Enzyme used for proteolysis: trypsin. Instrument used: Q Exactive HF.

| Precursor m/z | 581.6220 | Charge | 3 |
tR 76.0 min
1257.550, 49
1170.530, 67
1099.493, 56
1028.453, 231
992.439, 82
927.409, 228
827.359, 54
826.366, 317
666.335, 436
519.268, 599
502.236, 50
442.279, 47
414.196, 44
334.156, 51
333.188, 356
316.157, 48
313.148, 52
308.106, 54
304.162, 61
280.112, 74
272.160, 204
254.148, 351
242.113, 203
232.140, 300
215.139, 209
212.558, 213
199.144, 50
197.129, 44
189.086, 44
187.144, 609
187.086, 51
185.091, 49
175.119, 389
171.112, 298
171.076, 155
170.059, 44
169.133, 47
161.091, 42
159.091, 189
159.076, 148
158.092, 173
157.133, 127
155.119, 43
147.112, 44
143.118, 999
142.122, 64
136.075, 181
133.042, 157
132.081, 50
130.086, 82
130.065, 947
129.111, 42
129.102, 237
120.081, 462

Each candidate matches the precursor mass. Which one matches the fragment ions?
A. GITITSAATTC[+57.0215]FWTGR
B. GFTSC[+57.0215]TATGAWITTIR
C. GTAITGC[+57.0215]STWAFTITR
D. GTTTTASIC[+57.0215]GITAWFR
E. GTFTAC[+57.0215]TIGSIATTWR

Choose A, GITITSAATTC[+57.0215]FWTGR.

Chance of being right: 99%
Peak identities: 120.081 (immonium F); 129.111 (immonium R); 133.042 (immonium C(cam)); 143.118 (a2); 158.092 (y1-NH3); 159.076 (internal SA); 159.091 (immonium W); 161.091 (internal TS-CO); 171.076 (internal TS-H2O); 171.112 (b2); 175.119 (y1); 187.144 (internal IT-CO); 189.086 (internal TS); 197.129 (internal IT-H2O); 215.139 (internal IT); 232.140 (y2); 254.148 (b3-H2O); 272.160 (b3); 280.112 (internal C[+57.0215]F-CO); 308.106 (internal C[+57.0215]F); 316.157 (y3-NH3); 333.188 (y3); 334.156 (internal FW); 502.236 (y4-NH3); 519.268 (y4); 666.335 (y5); 826.366 (y6); 927.409 (y7); 1028.453 (y8); 1099.493 (y9); 1170.530 (y10); 1257.550 (y11)